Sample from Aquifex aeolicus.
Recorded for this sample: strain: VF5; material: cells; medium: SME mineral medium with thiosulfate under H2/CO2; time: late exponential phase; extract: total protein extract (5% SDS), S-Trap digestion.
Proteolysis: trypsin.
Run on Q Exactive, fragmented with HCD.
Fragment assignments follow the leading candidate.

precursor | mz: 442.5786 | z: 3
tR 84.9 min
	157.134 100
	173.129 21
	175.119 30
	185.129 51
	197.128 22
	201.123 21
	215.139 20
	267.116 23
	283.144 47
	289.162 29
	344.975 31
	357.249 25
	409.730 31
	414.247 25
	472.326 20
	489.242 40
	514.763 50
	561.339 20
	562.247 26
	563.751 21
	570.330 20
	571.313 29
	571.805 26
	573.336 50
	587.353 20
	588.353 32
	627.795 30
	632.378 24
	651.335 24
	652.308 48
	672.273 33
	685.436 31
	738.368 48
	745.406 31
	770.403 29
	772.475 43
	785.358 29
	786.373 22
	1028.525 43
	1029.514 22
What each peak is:
| m/z | ion |
|---|---|
| 357.249 | y3 +PLK |
| 561.339 | y5 +GF |
| 632.378 | y6 +A |
| 1028.525 | y10 |
| 514.763 | y10^2+ |
| 571.313 | y11^2+ +I |
| 185.129 | b2 +IA |
| 157.134 | a2 |
Match: IAIGSDHAGFPLK (prob. 90%)
Elemental formula: C61H96N16O17; Calculated mass: 1324.7139 Da; Protein's organism: Aquifex aeolicus; Stretches of unproven order: I1-A2, G4-H7, G9-F10, P11-K13